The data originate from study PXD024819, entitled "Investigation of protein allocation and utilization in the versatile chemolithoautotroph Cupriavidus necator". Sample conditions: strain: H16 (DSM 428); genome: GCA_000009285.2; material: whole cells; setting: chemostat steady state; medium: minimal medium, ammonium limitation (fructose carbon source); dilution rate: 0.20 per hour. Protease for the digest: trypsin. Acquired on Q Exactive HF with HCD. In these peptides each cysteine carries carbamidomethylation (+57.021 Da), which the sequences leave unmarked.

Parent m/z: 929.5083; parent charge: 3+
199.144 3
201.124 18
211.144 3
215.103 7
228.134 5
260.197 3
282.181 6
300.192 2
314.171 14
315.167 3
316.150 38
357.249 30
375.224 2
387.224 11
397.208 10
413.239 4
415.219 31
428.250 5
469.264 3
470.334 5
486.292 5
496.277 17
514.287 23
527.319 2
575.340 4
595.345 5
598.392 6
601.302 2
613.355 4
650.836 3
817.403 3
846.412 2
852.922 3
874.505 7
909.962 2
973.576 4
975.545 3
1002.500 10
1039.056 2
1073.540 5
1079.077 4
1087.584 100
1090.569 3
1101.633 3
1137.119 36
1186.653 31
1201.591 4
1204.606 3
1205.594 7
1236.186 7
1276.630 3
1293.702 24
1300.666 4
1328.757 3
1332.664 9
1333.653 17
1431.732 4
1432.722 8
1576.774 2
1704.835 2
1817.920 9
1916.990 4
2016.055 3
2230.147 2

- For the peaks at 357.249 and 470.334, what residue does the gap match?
  Observed 113.085, residue mass 113.084, matched to leucine or isoleucine (L/I).

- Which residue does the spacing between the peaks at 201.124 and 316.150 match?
  A gap of 115.026 fits aspartate (D), residue mass 115.027.

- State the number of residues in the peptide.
  26 residues in total.

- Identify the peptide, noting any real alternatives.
  1. TVDVVVPATYRQEGAVQVFEGALPIK (very high)

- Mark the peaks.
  {"199.144": "VV internal", "201.124": "b2", "211.144": "LP internal", "215.103": "VD internal", "228.134": "VQ internal", "260.197": "y2", "282.181": "ALP internal", "314.171": "VDV internal", "316.150": "b3", "357.249": "y3", "387.224": "a4", "397.208": "b4-H2O", "413.239": "VDVV internal", "415.219": "b4", "470.334": "y4", "486.292": "a5", "496.277": "b5-H2O", "514.287": "b5", "595.345": "b6-H2O", "598.392": "y6", "613.355": "b6", "874.505": "y8", "973.576": "y9", "1039.056": "y19^2", "1079.077": "y20-NH3^2", "1087.584": "y20^2", "1101.633": "y10", "1137.119": "y21^2", "1186.653": "y22^2", "1236.186": "y23^2", "1293.702": "y24^2", "1328.757": "y13"}